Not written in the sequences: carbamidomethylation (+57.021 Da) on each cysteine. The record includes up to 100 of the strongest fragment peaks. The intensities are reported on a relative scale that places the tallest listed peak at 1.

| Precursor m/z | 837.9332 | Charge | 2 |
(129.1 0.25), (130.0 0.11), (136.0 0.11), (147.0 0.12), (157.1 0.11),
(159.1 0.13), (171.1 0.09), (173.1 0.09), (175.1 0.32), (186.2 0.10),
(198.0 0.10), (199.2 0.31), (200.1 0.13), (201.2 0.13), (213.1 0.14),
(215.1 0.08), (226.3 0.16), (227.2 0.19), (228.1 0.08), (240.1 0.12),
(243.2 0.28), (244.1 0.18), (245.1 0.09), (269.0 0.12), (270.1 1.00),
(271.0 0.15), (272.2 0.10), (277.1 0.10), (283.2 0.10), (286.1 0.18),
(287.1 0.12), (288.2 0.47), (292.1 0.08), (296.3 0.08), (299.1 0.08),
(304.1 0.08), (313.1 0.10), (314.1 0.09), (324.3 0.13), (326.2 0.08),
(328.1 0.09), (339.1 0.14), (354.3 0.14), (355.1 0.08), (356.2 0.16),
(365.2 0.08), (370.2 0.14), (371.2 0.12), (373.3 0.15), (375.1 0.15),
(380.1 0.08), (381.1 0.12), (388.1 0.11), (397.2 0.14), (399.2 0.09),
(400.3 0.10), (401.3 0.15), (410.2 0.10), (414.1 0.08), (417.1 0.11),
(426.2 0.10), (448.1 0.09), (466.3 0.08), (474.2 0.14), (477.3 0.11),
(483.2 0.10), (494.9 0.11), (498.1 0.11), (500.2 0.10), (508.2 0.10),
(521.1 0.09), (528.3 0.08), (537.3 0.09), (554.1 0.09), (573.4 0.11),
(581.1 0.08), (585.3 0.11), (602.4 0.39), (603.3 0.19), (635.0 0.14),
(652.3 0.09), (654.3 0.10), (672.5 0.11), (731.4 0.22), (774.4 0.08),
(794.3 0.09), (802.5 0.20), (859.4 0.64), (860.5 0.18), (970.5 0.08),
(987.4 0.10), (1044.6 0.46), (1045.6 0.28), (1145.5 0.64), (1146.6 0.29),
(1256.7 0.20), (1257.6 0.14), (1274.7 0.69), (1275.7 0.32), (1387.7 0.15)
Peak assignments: y3 +SLR 375.1, y6 +GGL 602.4, y7 +E 731.4, y8 +A 802.5, y9 +G 859.4, y10 +Q 987.4, y11 +G 1044.6, y12 +T 1145.5, y12++ 573.4, y13 +E 1274.7, b4 401.3, y5-NH3 528.3, y10-NH3 970.5, y13-H2O 1256.7, a2 147.0, a4 373.3, b2-H2O or y1-H2O 157.1, y1 or b2 175.1, b3-H2O or y2-H2O 270.1, y2 or b3 288.2, y14 or b15 1387.7, y9 isotope 860.5, y11 isotope 1045.6, y12 isotope 1146.6, y13 isotope 1275.7
Sequence: SSLIETGQGAEGGLSLR (prob. 0.99)
Matched intensity: 46%; Backbone bonds with an ion: 9 of 16; From protein: Regulator of G-protein signaling 3 (Rgs3, P49797); Protein's organism: Rattus norvegicus

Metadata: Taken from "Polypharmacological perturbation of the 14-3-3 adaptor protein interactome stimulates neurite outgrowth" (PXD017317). The sample comes from Rattus norvegicus. Experimental condition: material: cortical neuron lysate; time: 7 days in vitro; extract: GST-14-3-3 epsilon pull-down. Digested with trypsin. Mass spectrometer: Orbitrap Fusion. Expect fragment mass errors of up to 0.5 m/z.